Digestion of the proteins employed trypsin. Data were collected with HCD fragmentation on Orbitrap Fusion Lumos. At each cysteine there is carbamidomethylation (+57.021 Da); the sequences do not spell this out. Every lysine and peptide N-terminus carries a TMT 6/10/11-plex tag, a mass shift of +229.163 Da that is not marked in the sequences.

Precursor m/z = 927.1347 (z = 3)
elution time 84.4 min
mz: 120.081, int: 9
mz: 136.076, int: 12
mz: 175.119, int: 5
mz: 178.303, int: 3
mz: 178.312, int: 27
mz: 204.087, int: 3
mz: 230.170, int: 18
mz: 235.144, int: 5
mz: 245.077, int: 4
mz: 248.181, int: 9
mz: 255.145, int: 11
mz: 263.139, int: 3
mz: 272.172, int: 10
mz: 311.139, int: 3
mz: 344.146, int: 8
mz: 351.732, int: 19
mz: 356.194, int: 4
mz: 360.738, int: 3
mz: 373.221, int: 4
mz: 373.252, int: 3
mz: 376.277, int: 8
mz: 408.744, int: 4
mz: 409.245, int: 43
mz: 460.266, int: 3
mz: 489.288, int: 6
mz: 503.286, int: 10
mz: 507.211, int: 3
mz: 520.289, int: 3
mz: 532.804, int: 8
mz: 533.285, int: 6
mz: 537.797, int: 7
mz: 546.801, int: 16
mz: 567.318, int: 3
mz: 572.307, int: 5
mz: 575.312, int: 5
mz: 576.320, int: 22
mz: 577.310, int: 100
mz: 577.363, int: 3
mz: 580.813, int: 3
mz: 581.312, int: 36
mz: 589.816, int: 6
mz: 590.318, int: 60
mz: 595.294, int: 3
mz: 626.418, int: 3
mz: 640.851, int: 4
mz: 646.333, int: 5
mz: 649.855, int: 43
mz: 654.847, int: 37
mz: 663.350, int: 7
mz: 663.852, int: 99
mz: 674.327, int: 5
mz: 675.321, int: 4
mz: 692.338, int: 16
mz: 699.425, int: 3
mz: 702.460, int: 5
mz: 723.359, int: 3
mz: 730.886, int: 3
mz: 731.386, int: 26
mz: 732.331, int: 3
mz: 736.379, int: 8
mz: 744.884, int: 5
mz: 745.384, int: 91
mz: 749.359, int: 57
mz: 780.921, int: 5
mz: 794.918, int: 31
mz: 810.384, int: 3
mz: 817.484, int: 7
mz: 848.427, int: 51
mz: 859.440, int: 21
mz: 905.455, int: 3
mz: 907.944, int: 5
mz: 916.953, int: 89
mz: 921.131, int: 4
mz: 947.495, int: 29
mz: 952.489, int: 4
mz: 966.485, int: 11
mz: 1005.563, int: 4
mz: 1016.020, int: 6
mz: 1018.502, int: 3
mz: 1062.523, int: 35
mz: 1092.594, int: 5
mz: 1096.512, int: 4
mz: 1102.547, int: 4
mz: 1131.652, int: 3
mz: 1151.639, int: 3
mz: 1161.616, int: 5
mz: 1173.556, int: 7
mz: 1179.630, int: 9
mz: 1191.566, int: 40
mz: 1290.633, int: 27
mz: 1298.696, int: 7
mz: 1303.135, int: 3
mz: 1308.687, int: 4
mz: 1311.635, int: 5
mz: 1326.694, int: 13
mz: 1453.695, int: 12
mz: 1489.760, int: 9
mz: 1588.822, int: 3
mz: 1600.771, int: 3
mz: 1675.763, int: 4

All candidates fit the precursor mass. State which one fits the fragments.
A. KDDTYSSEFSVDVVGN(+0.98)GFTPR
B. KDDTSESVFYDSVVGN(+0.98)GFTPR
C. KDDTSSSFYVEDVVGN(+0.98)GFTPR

C, i.e. KDDTSSSFYVEDVVGN(+0.98)GFTPR. Count of matched b and y ions: 19 for A, 19 for B and 35 for C.

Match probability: 99%
Interpreted peaks: 120.08 (immonium F) | 136.08 (immonium Y) | 175.12 (y(1)) | 230.17 (cleaved tag) | 235.14 (int(YV-CO)) | 245.08 (int(ED)) | 255.15 (y(2)-NH3) | 263.14 (int(YV)) | 272.17 (y(2)) | 311.14 (int(FY)) | 344.15 (int(VED)) | 351.73 (b(2) 2+) | 356.19 (y(3)-NH3) | 373.22 (y(3)) | 409.25 (b(3) 2+) | 503.29 (b(5) 2+) | 507.21 (int(YVED)) | 520.29 (y(4)) | 537.80 (b(6)-H2O 2+) | 546.80 (b(6) 2+) | 577.31 (y(5)) | 581.31 (b(7)-H2O 2+) | 590.32 (b(7) 2+) | 654.85 (b(8)-H2O 2+) | 663.85 (b(8) 2+) | 674.33 (y(6)-H2O) | 692.34 (y(6)) | 702.46 (b(2)) | 732.33 (y(7)-NH3) | 736.38 (b(9)-H2O 2+) | 745.38 (b(9) 2+) | 749.36 (y(7)) | 794.92 (b(10) 2+) | 817.48 (b(3)) | 848.43 (y(8)) | 859.44 (b(11) 2+) | 907.94 (b(12)-H2O 2+) | 916.95 (b(12) 2+) | 921.13 (p-H2O 3+) | 947.50 (y(9)) | 966.49 (b(13) 2+) | 1005.56 (b(5)) | 1016.02 (b(14) 2+) | 1062.52 (y(10)) | 1092.59 (b(6)) | 1151.64 (a(7)) | 1161.62 (b(7)-H2O) | 1173.56 (y(11)-H2O) | 1179.63 (b(7)) | 1191.57 (y(11)) | 1290.63 (y(12)) | 1298.70 (a(8)) | 1303.14 (b(20) 2+) | 1308.69 (b(8)-H2O) | 1326.69 (b(8)) | 1453.70 (y(13)) | 1489.76 (b(9)) | 1588.82 (b(10)) | 1600.77 (y(14))